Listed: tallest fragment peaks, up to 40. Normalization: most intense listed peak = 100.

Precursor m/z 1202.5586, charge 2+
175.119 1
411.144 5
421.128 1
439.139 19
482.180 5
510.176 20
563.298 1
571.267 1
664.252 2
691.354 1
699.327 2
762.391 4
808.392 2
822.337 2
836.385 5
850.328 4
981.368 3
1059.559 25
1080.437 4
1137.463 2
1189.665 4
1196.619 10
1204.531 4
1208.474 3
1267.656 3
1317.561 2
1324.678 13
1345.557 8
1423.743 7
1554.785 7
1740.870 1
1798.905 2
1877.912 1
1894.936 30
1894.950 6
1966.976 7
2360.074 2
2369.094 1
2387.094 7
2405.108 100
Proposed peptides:
- C[+39.9949]GTHAPGWMVGAHPTVAQGMVTR	0.70
- none of these	0.30
Neutral mass: 2403.103 Da
Assigned peaks: y1 +R at 175.12; y5 at 563.30; y6 +Q at 691.35; y7 +A at 762.39; y10 +PTV at 1059.56; y11 +H at 1196.62; y12 +A at 1267.66; y13 +G at 1324.68; y14 +V at 1423.74; y15 +M at 1554.79; y16 +W at 1740.87; y18 +PG at 1894.94; b4 at 439.14; b5 +A at 510.18; b7 +PG at 664.25; b8 +W at 850.33; b9 +M at 981.37; b10 +V at 1080.44; b11 +G at 1137.46; b13 +AH at 1345.56; y18-NH3 at 1877.91; b4-H2O at 421.13; a4 at 411.14; a5 at 482.18; a8 at 822.34; a13 at 1317.56; int PGWMV at 571.27

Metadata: Sample source (organism): Nematostella vectensis. The proteins had been digested by trypsin. Mass spectrometer used: Q Exactive. Peaks come from MaxQuant's processed lists, in which most multiply charged fragments are given as 1+.